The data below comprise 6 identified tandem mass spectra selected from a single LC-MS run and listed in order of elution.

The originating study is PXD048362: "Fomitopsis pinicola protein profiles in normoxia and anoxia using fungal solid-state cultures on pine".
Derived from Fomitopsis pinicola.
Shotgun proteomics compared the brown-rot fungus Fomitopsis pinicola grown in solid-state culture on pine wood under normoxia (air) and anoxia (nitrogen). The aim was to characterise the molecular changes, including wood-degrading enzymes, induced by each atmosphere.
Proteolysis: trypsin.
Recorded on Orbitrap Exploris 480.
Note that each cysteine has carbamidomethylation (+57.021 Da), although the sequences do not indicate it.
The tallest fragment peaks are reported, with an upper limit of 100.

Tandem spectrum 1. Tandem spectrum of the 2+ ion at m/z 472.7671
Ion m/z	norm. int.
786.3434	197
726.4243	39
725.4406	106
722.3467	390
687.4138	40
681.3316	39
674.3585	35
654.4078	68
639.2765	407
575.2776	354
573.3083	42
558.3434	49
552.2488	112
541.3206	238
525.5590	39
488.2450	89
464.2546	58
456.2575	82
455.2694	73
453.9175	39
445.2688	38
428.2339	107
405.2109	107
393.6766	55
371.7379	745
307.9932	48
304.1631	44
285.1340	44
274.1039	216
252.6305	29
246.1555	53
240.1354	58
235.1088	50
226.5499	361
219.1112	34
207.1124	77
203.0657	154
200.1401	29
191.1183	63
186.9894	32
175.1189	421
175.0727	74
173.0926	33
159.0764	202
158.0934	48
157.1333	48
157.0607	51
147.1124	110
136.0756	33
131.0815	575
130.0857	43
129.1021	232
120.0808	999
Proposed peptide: SDALLNRR 0.95
Error: -0.3 ppm
Fragment annotation:
mz,ion
158.09,y1-NH3
175.07,a2
175.12,y1
203.07,b2
274.10,b3
371.74,y6^2
428.23,y3-NH3
445.27,y3
464.25,p-NH3^2
541.32,y4-NH3
558.34,y4
654.41,y5-NH3
725.44,y6-NH3
Likely co-fragmented peptide: SAFSM[+15.9949]TER/2 at m/z 472.71, with b2 159.08, y2 304.16, y3 405.21, y4 552.25, y5 639.28, y6 786.34

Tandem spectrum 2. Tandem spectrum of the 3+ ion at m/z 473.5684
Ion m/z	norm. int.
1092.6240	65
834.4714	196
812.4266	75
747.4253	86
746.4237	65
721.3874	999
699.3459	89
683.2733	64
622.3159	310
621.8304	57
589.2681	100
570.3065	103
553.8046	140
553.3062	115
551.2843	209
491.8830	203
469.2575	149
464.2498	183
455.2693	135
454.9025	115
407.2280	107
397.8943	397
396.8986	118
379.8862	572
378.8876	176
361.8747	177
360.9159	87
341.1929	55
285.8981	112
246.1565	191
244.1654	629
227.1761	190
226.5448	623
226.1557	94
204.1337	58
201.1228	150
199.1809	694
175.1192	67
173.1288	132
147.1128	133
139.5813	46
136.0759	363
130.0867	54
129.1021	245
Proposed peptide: QSLYDLETQHGK 0.90
Error: -0.3 ppm
Fragment annotation:
mz,ion
129.10,y1-H2O
130.09,y1-NH3
136.08,imm Y
147.11,y1
204.13,y2
341.19,y3
469.26,y4
570.31,y5
589.27,b5-H2O
699.35,y6
812.43,y7
Likely co-fragmented peptide: IIVASGPYK/2 at m/z 474.28, with b2 227.18, y3 407.23, y4 464.25, y5 551.28, y6 622.32, y7 721.39, y8 834.47

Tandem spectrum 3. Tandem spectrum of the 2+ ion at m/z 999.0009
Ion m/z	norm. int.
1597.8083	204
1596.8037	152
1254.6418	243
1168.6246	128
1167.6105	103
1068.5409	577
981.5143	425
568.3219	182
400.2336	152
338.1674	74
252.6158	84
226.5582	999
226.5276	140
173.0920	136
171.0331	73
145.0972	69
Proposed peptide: TALDPSSASVSPTSGAPAPAGR 0.90
Error: +0.6 ppm
Fragment annotation:
mz,ion
145.10,a2
173.09,b2
400.23,y4
568.32,y6
981.51,y11
1068.54,y12
1167.61,y13
1254.64,y14
1596.80,y18
1597.81,y18 M+1

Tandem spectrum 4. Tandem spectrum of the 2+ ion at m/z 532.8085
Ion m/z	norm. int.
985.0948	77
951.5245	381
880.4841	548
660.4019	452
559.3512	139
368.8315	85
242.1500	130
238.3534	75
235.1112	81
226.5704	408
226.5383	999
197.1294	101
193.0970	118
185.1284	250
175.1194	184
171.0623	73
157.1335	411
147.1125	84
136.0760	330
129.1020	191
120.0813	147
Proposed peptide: LAGYTITGLR 0.99
Error: -0.1 ppm
Fragment annotation:
mz,ion
136.08,imm Y
157.13,a2
175.12,y1
185.13,b2
242.15,b3
559.35,y5
660.40,y6
880.48,y8
951.52,y9

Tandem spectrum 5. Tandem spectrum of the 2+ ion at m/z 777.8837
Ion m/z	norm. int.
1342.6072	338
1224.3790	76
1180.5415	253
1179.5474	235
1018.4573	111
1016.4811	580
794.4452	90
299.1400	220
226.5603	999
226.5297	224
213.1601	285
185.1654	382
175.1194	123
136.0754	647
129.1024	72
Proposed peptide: LVYYGGNYSTYVR 0.90
Error: +0.9 ppm
Fragment annotation:
mz,ion
136.08,imm Y
175.12,y1
185.17,a2
213.16,b2
1016.48,y9
1179.55,y10
1180.54,y10 M+1
1342.61,y11

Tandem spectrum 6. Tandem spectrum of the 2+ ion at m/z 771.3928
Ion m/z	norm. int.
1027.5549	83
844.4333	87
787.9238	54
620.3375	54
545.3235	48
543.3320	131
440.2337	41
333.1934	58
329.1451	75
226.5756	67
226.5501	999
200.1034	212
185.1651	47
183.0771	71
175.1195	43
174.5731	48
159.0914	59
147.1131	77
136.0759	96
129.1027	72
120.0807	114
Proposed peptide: AQEWGDLAQPLWK 0.99
Error: +2.3 ppm
Fragment annotation:
mz,ion
129.10,y1-H2O
147.11,y1
159.09,imm W
183.08,b2-NH3
200.10,b2
329.15,b3
333.19,y2
543.33,y4
1027.55,y9